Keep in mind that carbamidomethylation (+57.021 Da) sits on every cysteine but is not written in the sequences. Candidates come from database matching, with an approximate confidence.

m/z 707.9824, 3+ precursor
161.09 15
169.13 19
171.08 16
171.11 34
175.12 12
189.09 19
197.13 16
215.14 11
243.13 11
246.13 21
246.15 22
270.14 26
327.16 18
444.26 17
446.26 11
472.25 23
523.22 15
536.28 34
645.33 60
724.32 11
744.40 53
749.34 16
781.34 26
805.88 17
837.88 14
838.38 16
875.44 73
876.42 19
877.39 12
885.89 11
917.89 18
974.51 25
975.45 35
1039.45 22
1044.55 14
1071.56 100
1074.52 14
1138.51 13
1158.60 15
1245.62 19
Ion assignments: y1 = 175.12, y2 = 246.15, y4 = 472.25, y8 = 1039.45, y9 = 1138.51, y12^2 = 724.32, y13^2 = 781.34, y14^2 = 837.88, y15^2 = 917.89, b2 = 189.09, y8-CH4SO = 975.45, y9-CH4SO = 1074.52, y13-CH4SO^2 = 749.34, y14-CH4SO^2 = 805.88, y15-CH4SO^2 = 885.89, b2-H2O = 171.08, b3-H2O = 270.14, a2 = 161.09, y14^2 13C = 838.38
Candidates, best first: {"STVCINGN[Deamidated]HVYM[Oxidation]EQPEAR": 0.75, "STVCIN[Deamidated]GNHVYM[Oxidation]EQPEAR": 0.20}
Same sequence; the site is what is uncertain.
Protein match: Rab11 family-interacting protein 1 (Rab11fip1, Q9D620)
Protein positions: 316-333
Protein's organism: Mus musculus

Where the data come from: The sample originates from Mus musculus. Recorded for this sample: strain: Pkd1 flox/flox; Pax8rtTA; TetOCre; material: primary kidney cell culture; extract: anti-Anks3 immunoprecipitate, 75 kDa gel band. Digested with trypsin. What were the spectra measured on? Q Exactive Plus.